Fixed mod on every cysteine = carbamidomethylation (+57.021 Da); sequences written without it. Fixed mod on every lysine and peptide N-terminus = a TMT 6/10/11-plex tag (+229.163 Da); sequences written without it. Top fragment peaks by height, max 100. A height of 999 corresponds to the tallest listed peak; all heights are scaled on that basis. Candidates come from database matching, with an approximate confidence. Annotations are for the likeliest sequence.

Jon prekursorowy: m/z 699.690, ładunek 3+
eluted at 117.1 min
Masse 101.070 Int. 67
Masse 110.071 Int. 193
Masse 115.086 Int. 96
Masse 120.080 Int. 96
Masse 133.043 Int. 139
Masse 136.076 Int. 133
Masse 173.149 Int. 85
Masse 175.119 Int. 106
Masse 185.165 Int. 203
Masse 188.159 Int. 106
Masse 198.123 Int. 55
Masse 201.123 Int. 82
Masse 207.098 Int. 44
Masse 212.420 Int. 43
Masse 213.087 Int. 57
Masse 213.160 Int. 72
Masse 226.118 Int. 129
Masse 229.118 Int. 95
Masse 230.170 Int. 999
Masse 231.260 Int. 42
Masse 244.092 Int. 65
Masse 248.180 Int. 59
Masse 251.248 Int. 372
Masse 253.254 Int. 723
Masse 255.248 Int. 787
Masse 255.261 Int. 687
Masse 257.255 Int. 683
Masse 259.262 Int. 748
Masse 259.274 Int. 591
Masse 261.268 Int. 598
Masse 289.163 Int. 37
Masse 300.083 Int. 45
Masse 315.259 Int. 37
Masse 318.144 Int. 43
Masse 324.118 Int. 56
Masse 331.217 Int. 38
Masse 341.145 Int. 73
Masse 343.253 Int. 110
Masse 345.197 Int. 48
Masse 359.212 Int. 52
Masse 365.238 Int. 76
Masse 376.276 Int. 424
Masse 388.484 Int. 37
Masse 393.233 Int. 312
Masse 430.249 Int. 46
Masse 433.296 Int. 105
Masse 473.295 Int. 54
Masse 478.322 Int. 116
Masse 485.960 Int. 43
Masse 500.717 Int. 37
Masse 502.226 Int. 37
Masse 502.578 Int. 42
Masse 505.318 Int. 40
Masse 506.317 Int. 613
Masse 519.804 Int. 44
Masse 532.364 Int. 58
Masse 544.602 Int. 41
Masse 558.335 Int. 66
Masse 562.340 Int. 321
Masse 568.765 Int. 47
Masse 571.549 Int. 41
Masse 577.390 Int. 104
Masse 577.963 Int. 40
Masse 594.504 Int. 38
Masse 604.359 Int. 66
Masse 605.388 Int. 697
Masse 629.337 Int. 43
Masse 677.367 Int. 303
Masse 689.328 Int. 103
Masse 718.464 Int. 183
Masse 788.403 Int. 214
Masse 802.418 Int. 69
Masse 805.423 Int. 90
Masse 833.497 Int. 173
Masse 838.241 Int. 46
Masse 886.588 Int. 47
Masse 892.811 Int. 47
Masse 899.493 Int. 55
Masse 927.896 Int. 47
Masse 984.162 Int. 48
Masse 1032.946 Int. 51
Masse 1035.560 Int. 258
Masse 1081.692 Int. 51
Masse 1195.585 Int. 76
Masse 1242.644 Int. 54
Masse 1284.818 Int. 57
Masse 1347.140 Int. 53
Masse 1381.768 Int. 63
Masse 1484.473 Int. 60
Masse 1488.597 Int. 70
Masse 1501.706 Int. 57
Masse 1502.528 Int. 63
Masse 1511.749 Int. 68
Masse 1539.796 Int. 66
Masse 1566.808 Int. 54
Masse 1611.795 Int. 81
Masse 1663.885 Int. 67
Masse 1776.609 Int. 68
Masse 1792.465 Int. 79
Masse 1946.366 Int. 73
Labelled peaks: intact tag at 230.170, b3 at 605.388, b2 at 506.317, y1 at 376.276, y3 at 562.340, b1 at 393.233, y4 at 677.367, b7 at 1035.560, y5-NH3 at 788.403, b4 at 718.464, b5 at 833.497, immonium C(cam) at 133.043, immonium Y at 136.076, a2 at 478.322, a3 at 577.390, y5 at 805.423, a1 at 365.238, b8 at 1195.585, internal PQD at 341.145, immonium Q at 101.070, y2 at 505.318
Best match: YLVIDSDCPQDGEK
Confidence: 99%
Other possibilities: none found
Modifications: only the fixed ones | Monoisotopic mass: 2096.0502 Da | Explained intensity: 36% | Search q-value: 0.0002 | Source protein: Carboxylic ester hydrolase (MGAL_10B030535, A0A8B6D2D7) | Protein positions: 467-480 | Taxon: Mytilus galloprovincialis | Order not shown by the fragments: S6-D7

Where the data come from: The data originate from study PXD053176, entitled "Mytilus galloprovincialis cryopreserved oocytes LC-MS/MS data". The sample derives from Mytilus galloprovincialis. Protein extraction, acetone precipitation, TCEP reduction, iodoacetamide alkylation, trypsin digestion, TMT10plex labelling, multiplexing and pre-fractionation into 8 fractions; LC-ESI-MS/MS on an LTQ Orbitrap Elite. Conditions of this sample: material: oocytes; multiplexed conditions: seawater control, DMSO 1.5 M, ethylene glycol 1.5 M, each cryoprotectant with flash freezing or monitored slow freezing; fraction: 3. Cleaved with trypsin. Data acquired on LTQ Orbitrap Elite.